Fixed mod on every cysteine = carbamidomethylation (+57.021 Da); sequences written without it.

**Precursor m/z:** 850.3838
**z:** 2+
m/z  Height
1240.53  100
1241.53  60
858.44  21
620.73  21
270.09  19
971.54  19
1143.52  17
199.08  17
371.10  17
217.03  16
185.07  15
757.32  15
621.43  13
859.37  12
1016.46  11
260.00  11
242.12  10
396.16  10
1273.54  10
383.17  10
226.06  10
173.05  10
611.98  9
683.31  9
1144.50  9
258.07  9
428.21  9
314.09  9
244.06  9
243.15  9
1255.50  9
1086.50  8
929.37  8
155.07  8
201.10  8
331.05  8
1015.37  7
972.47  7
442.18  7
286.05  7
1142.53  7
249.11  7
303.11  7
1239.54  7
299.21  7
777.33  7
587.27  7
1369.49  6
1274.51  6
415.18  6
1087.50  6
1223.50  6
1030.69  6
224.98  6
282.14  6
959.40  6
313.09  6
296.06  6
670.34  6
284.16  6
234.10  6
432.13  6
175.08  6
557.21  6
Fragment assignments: y1 (185.07) | y3 (428.21) | y5 (670.34) | y6 (757.32) | y7 (858.44) | y8 (971.54) | y9 (1086.50) | y11 (1240.53) | y11++ (620.73) | b2 (217.03) | y2-H2O (296.06) | y11-NH3 (1223.50) | y11-H2O++ (611.98) | b2-H2O (199.08) | b4-H2O (371.10) | b5-H2O (442.18) | b14-NH3 (1369.49) | a5 (432.13) | y2 or b3-H2O (314.09) | y10 or b12 (1143.52) | y7 isotope (859.37) | y8 isotope (972.47) | y9 isotope (1087.50) | y11 isotope (1241.53)
Match: ESDGAPGDLTSLENER[Label:13C(6)15N(4)]
Confidence: near certain, 99%
Formula: C61[13C]6H108N16[15N]4O31; Precursor error: -2.4 ppm; Cleavages seen: 9 of 15; Protein match: Sorbin and SH3 domain-containing protein 1 (SORBS1, Q9BX66); Taxon: Homo sapiens; Measured neutral mass: 1698.753 Da; Residues whose order the peaks leave open: E1-S2, D3-A5, P6-G7, L12-E13, N14-E15

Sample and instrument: Taxonomy: Homo sapiens. Instrument for these spectra: Orbitrap Fusion. Low-resolution MS/MS; allow 0.5 m/z on fragment masses.